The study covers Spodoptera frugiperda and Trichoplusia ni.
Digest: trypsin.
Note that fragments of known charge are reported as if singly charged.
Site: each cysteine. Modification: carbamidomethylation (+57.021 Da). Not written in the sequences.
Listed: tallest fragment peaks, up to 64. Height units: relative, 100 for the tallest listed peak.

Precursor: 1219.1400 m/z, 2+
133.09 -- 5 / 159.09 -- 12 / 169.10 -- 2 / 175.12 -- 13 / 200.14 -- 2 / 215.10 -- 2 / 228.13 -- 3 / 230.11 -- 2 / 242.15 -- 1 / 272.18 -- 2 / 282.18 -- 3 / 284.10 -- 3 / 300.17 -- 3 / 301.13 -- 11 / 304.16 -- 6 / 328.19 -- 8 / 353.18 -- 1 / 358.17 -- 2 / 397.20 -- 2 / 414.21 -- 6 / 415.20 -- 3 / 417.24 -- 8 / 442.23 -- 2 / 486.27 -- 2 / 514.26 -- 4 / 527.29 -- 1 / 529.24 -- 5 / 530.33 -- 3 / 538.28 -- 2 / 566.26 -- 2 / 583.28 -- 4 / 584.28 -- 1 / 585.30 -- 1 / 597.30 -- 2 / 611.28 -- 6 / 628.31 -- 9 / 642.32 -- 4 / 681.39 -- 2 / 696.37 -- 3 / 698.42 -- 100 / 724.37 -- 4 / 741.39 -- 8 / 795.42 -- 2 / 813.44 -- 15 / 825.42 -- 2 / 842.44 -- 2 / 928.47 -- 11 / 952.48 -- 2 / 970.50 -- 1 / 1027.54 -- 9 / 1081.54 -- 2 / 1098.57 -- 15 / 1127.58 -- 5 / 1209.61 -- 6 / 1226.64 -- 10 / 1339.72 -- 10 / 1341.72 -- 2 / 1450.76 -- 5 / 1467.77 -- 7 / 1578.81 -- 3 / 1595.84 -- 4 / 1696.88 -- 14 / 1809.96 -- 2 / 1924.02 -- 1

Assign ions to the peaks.
y1	175.12
y2	304.16
y3	417.24
y4	530.33
y6	698.42
y7	813.44
y8	928.47
y9	1027.54
y11	1226.64
y13	1467.77
y14	1595.84
y15	1696.88
y16	1809.96
y17	1924.02
b2	215.10
b3	328.19
b4	514.26
b5	628.31
b6	741.39
b7	842.44
b8	970.50
y6-NH3	681.39
y11-NH3	1209.61
y13-NH3	1450.76
y14-NH3	1578.81
b5-NH3	611.28
b6-NH3	724.37
b7-NH3	825.42
b8-H2O	952.48
b9-NH3	1081.54
a4	486.27
int(PA)	169.10
int(NI-CO)	200.14
int(NI)	228.13
int(TQ)	230.11
int(QL)	242.15
int(IW-CO)	272.18
int(PAL)	282.18
int(IW)	300.17
int(WN)	301.13
int(TQQ)	358.17
int(DPAL)	397.20
int(IWN)	414.21
int(DIW)	415.20
int(IWNI)	527.29
int(DIWN)	529.24
immonium W	159.09

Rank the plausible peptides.
VDIWNITQQLQAVDDPALLER
How sure: very high, 99%
Competing matches: none

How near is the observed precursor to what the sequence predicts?
The theoretical m/z is 1219.1397, which gives an error of +0.2 ppm.

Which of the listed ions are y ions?
y1, y2, y3, y4, y6, y7, y8, y9, y11, y13, y14, y15, y16 and y17.